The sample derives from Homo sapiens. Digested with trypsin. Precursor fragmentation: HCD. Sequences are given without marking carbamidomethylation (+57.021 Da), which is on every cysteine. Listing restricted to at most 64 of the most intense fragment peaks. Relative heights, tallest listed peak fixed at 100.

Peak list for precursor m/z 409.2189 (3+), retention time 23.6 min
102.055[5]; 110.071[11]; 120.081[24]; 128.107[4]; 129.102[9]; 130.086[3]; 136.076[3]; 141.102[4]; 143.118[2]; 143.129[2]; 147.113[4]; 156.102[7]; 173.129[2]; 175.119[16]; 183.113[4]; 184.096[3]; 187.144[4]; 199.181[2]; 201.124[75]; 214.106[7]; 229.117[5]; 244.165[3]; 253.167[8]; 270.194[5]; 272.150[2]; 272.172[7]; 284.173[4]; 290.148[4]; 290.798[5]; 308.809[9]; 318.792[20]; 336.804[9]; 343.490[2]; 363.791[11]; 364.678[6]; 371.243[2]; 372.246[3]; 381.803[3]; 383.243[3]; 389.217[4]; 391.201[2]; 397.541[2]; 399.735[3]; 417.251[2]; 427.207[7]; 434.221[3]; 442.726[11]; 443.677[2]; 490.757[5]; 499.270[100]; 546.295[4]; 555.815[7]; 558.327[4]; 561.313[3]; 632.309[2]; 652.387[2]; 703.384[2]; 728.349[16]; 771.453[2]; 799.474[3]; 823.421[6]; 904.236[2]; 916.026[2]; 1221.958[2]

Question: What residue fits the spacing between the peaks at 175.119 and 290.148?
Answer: The interval measures 115.029 and matches aspartate (D), residue mass 115.027.

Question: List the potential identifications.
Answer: DILRPGFHDR, probability 99%

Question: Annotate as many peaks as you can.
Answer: immonium H = 110.071; immonium F = 120.081; y1 = 175.119; a2 = 201.124; y3++ = 214.106; b2 = 229.117; internal LR = 270.194; y2 = 290.148; y6++ = 364.678; y3 = 427.207; y7-NH3++ = 434.221; y7++ = 442.726; y8-NH3++ = 490.757; y8++ = 499.270; y9++ = 555.815; b6 = 652.387; y6 = 728.349

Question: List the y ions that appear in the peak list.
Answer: y1, y2, y3, y6, y7, y8 and y9.

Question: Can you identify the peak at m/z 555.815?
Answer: The ion at m/z 555.815 is y9++, corresponding to the last 9 residues (ILRPGFHDR), charge 2+.

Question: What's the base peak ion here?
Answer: The peak at m/z 499.270 comes from y8++, that is, the last 8 residues (LRPGFHDR), charge 2+.

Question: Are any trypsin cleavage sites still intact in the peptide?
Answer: None were missed.